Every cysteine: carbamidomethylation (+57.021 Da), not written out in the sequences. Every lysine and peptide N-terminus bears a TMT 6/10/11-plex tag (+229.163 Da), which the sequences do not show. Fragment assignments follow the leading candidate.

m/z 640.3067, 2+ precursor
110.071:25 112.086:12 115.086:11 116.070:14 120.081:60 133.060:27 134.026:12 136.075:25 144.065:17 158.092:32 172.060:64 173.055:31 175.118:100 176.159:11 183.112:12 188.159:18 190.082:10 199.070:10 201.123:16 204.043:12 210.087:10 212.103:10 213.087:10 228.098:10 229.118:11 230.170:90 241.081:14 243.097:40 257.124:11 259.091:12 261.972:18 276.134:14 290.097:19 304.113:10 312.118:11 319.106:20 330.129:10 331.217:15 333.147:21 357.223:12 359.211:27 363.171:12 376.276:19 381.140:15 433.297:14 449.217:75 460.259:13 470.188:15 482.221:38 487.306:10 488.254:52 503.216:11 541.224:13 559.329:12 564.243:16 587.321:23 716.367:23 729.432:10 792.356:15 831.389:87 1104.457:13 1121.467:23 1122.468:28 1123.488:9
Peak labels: no ion series assigned
Top candidate: unknown
Measured neutral mass: 1278.599 Da

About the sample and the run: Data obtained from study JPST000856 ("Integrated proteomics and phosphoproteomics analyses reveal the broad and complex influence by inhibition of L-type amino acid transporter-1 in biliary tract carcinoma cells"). Sample species: Homo sapiens. The sample: strain: KKU-100; material: biliary tract cancer cells; extract: whole proteome. Digestion: trypsin. MS/MS acquired on Q Exactive.